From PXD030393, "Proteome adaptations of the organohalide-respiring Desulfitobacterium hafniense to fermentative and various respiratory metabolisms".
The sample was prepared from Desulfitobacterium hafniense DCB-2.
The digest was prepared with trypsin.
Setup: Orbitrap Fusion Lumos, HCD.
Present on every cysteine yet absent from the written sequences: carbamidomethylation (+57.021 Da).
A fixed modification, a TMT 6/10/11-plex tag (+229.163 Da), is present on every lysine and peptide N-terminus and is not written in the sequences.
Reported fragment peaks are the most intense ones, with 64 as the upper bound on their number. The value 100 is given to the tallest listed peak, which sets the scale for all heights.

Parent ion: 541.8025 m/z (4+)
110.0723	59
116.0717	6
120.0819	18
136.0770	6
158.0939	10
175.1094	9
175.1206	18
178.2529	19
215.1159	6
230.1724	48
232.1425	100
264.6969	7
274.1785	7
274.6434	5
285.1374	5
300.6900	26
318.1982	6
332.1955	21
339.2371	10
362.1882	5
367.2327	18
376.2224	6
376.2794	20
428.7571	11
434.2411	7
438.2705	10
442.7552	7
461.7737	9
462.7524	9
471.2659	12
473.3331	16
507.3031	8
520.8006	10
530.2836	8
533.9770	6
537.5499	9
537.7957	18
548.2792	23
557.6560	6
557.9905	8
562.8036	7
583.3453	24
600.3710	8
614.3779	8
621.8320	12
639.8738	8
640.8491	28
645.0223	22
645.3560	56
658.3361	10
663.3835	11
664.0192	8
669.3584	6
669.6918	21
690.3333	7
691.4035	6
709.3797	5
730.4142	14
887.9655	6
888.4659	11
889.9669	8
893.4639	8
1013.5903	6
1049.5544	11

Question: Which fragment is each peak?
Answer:
175.12  y1
232.14  y2
461.77  y6²⁺
562.80  y8²⁺
640.85  y10²⁺
709.38  y11²⁺
600.37  b3
300.69  b3²⁺
442.76  b5²⁺
471.27  b6²⁺
520.80  b7²⁺
621.83  b9²⁺
533.98  b10³⁺
557.66  b11³⁺
645.02  b13³⁺
158.09  y1-NH3
215.12  y2-NH3
583.35  b3-NH3
730.41  b4-NH3
434.24  b5-NH3²⁺
462.75  b6-NH3²⁺
537.55  prec-NH3⁴⁺
285.14  internal-FH
691.40  internal-DKAF
110.07  imm(H)
120.08  imm(F)
230.17  intact tag
537.80  prec-NH3⁴⁺ iso1
557.99  b11³⁺ iso1

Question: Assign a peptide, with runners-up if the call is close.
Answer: VRDFHGVSDKAFDGR
Certainty: confident, 99%

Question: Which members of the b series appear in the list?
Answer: b3, b5, b6, b7, b9, b10, b11 and b13.